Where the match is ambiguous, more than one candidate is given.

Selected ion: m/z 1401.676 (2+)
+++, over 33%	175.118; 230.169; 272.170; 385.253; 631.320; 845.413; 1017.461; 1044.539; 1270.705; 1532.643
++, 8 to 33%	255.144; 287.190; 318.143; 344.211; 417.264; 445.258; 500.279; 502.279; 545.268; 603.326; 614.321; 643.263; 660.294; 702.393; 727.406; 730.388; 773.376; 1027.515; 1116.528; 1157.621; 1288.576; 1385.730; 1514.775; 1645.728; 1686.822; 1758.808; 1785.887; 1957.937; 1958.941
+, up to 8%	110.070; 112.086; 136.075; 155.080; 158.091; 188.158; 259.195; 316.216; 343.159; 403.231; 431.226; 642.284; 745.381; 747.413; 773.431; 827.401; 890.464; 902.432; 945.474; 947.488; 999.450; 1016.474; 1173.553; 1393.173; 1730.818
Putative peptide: (+229.16)-GGTGEVN(+0.98)GDVGDEDLLPGYLNDIPR
Certainty: 99%
Lower-ranked matches: n/a
Modified residues: a TMT 6/10/11-plex tag on the N-terminus and deamidation on N7
Chemical formula: C117[13C]4H189N30[15N]O45
Theoretical neutral mass: 2801.3558 Da
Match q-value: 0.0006
Order not fixed by the main ion series: none
Marked peaks: y1 175.118 | y2 272.170 | y3 385.253 | y4 500.279 | y5 614.321 | y6 727.406 | y7 890.464 | y8 947.488 | y9 1044.539 | y10 1157.621 | y11 1270.705 | y12 1385.730 | y13 1514.775 | y15 1686.822 | y16 1785.887 | y18 1957.937 | b1 287.190 | b2 344.211 | b3 445.258 | b4 502.279 | b5 631.320 | b6 730.388 | b7 845.413 | b8 902.432 | b9 1017.461 | b10 1116.528 | b11 1173.553 | b12 1288.576 | b14 1532.643 | b15 1645.728 | b16 1758.808 | y1-NH3 158.091 | y2-NH3 255.144 | y9-NH3 1027.515 | b7-H2O 827.401 | b9-H2O 999.450 | a1 259.195 | a2 316.216 | a3 417.264 | a5 603.326 | a6 702.393 | a16 1730.818 | precursor-NH3²⁺ 1393.173 | internal-PG 155.080 | internal-PGY 318.143 | internal-LND 343.159 | internal-LPGY 431.226 | internal-PGYLN 545.268 | internal-PGYLND 660.294 | imm(R-NH3) 112.086 | imm(Y) 136.075 | whole tag 230.169 | y18 13C 1958.941

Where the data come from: Proteins were subjected to digestion with trypsin. The method of fragmentation was HCD.